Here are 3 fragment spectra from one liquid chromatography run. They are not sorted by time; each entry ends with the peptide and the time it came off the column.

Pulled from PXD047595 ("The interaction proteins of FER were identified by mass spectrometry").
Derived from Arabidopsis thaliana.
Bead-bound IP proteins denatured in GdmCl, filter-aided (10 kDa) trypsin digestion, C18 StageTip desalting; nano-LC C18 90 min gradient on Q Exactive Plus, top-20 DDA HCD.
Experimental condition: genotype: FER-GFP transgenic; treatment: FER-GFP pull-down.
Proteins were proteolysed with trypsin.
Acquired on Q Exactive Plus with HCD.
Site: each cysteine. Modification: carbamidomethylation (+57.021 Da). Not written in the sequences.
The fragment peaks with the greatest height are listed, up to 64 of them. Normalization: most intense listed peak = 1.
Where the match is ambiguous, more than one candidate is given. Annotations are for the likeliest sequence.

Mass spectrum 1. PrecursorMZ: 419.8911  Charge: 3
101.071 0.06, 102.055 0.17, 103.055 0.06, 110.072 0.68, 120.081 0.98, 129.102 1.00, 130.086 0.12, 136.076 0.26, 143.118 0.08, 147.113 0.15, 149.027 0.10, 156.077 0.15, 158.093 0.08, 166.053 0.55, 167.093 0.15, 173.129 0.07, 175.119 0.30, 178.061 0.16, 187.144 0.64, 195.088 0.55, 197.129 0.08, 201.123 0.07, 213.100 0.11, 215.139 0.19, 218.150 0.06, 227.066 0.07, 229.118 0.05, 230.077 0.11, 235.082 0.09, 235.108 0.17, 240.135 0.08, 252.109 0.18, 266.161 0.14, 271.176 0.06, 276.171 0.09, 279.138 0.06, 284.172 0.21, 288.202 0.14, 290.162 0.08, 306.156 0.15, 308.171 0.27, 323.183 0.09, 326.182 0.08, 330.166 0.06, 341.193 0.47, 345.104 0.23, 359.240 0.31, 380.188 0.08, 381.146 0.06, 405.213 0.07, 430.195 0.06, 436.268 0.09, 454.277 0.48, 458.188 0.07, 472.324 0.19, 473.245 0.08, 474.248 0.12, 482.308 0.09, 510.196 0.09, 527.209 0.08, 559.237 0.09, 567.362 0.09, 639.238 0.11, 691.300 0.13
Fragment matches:
| m/z | ion |
|---|---|
| 147.11 | y1 |
| 284.17 | y2 |
| 341.19 | y3 |
| 454.28 | y4 |
| 567.36 | y5 |
| 276.17 | b2 |
| 405.21 | b3 |
| 691.30 | b6 |
| 129.10 | y1-H2O |
| 130.09 | y1-NH3 |
| 266.16 | y2-H2O |
| 323.18 | y3-H2O |
| 436.27 | y4-H2O |
| 252.11 | b4-NH3^2 |
| 308.17 | int. LGH |
| 430.20 | int. KEDG |
| 102.06 | E immonium |
| 110.07 | H immonium |
| 120.08 | F immonium |
Candidate: FKEDGNILGHK (99%)
Recorded at 46.3 min

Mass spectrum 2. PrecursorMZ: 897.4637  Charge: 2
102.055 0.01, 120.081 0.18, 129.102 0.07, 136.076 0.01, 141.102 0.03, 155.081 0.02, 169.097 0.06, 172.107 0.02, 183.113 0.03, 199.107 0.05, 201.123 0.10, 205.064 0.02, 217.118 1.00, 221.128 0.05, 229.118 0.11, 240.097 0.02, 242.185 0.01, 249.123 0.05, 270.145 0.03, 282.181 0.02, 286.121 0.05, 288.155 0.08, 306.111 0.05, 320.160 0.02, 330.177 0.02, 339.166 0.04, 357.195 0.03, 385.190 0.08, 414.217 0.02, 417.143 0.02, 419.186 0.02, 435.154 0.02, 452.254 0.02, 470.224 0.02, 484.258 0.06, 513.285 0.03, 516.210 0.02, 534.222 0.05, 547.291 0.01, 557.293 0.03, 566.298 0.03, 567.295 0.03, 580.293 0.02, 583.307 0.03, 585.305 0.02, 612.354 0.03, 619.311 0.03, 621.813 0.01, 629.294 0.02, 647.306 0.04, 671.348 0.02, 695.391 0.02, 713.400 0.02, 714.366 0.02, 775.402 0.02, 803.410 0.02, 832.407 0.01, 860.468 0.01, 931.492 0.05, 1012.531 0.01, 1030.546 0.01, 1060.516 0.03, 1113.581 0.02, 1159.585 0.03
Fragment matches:
| m/z | ion |
|---|---|
| 217.12 | y2 |
| 288.16 | y3 |
| 229.12 | b2 |
| 534.22 | b5 |
| 647.31 | b6 |
| 775.40 | b7 |
| 1060.52 | b10 |
| 1159.59 | b11 |
| 580.29 | b11^2 |
| 102.06 | y1-H2O |
| 199.11 | y2-H2O |
| 270.15 | y3-H2O |
| 470.22 | b5-CH4SO |
| 516.21 | b5-H2O |
| 583.31 | b6-CH4SO |
| 629.29 | b6-H2O |
| 671.35 | b13-H2O^2 |
| 201.12 | a2 |
| 619.31 | a6 |
| 141.10 | int. AP-CO |
| 155.08 | int. PG |
| 169.10 | int. AP |
| 205.06 | int. GM[+15.9949] |
| 221.13 | int. TF-CO |
| 242.19 | int. IK |
| 249.12 | int. TF |
| 286.12 | int. PGM |
| 306.11 | int. TGM[+15.9949] |
| 320.16 | int. TFA |
| 385.19 | int. PGMV |
| 414.22 | int. KPGM |
| 435.15 | int. ETGM[+15.9949] |
| 484.26 | int. PGMVV |
| 585.31 | int. PGMVVT |
| 120.08 | F immonium |
Candidate: VETGM[+15.9949]IKPGMVVTFAPT (99%)
Recorded at 73.0 min

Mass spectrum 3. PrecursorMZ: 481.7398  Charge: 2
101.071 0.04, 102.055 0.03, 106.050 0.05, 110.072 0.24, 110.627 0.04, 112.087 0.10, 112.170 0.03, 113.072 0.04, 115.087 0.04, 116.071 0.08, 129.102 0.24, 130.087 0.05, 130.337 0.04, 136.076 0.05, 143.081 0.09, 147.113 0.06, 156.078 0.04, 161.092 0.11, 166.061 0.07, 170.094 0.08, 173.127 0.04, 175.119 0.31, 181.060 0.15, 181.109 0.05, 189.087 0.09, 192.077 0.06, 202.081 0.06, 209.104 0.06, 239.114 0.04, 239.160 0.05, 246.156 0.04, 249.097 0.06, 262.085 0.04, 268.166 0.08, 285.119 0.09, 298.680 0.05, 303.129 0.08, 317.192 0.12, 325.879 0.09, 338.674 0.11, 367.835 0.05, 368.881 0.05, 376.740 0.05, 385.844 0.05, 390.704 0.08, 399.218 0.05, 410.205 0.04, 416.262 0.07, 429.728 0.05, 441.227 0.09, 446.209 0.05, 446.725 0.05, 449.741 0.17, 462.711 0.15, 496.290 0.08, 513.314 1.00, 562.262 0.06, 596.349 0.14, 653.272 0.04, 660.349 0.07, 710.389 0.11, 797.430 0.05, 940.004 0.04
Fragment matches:
| m/z | ion |
|---|---|
| 175.12 | y1 |
| 246.16 | y2 |
| 317.19 | y3 |
| 416.26 | y4 |
| 513.31 | y5 |
| 660.35 | y6 |
| 189.09 | b2 |
| 303.13 | b3 |
| 496.29 | y5-NH3 |
| 596.35 | y6-CH4SO |
| 710.39 | y7-CH4SO |
| 797.43 | y8-CH4SO |
| 285.12 | b3-H2O |
| 161.09 | a2 |
| 449.74 | prec-CH4SO^2 |
| 268.17 | int. PVA |
| 112.09 | R-NH3 immonium |
Candidate: TSNM[+15.9949]PVAAR (99%)
Recorded at 22.3 min